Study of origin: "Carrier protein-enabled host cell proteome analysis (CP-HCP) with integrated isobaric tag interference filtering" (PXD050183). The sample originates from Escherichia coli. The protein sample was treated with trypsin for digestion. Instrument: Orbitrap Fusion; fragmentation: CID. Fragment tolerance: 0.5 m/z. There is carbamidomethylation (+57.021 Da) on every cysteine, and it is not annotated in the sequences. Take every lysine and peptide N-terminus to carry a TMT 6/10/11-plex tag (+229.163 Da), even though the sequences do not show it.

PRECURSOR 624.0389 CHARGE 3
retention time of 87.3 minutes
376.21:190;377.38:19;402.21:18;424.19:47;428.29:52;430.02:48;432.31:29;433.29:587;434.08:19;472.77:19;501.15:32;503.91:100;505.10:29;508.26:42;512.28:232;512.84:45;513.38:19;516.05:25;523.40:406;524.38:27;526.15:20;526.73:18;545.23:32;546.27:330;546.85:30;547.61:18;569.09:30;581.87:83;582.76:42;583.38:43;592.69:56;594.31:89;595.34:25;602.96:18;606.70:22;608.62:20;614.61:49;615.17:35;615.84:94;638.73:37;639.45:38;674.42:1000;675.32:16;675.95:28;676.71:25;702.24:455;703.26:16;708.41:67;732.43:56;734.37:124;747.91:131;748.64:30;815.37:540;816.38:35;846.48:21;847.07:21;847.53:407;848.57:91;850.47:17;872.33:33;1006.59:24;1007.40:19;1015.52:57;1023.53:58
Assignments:
376.21,y1 +K
523.40,y2 +F
594.31,y3 +A
708.41,y4 +N
1023.53,y7 +PAF
512.28,y7²⁺
734.37,b4
847.53,b5 +I
1015.52,b7 +PA
508.26,b7²⁺
581.87,b8²⁺ +F
674.42,b10²⁺ +NA
747.91,b11²⁺ +F
503.91,y7-NH3²⁺
377.38,y1 M+1
524.38,y2 M+1
595.34,y3 M+1
848.57,b5 M+1
Peptide call: EYLVIPAFNAFK (99%)
PTMs: only the fixed ones
Theoretical neutral mass: 1869.0806 Da
Matched intensity: 49%
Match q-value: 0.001
Protein: L-threonine 3-dehydrogenase (tdh, Q8XEJ1)
Residues: 123-134
Protein's organism: Escherichia coli
Precursor neutral mass: 1869.095 Da
Specificity: one end was not made by the enzyme